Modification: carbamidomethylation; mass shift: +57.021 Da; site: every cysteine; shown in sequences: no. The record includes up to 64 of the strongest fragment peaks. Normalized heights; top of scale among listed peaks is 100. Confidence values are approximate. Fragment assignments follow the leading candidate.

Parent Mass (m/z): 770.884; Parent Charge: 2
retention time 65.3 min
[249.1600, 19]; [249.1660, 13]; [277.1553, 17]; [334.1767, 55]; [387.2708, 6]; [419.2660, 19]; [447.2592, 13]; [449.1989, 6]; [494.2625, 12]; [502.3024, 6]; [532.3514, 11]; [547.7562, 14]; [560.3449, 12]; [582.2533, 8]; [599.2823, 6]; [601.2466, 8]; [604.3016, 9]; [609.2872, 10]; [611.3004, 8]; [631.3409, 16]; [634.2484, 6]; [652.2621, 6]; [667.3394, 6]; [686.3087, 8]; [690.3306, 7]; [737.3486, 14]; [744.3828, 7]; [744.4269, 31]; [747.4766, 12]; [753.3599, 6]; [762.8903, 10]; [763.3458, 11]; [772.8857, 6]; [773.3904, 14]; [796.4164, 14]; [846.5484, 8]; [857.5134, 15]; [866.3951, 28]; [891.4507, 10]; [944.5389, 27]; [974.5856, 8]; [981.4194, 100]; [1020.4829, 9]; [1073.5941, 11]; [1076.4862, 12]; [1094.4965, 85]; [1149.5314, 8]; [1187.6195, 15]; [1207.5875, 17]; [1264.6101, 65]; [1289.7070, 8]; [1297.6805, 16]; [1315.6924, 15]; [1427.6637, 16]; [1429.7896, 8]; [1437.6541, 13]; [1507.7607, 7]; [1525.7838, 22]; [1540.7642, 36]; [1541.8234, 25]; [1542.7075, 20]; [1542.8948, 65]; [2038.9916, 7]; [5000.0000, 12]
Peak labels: 981.4194: y8, 1094.4965: y9, 1264.6101: y11, 334.1767: b3, 1540.7642: precursor, 866.3951: y7, 249.1600: a2, 419.2660: a4, 1207.5875: y10, 277.1553: b2, 1427.6637: y12, 547.7562: y9 2+, 737.3486: y6, 447.2592: b4, 560.3449: b5, 1076.4862: y9-H2O, 494.2625: y4, 532.3514: a5, 609.2872: y5, 604.3016: y10 2+
Peptide call: LYGLIDEQDFAEK
Assignment confidence: near certain
Also possible: none found
Formula: C70H105N15O24
Matched intensity: 51%
Cleavages seen: 9 of 12
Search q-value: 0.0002
Measured neutral mass: 1539.753 Da

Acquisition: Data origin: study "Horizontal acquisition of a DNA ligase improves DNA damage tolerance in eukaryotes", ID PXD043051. Taxon: Adineta vaga. Digestion was done with trypsin. Source instrument: timsTOF Pro.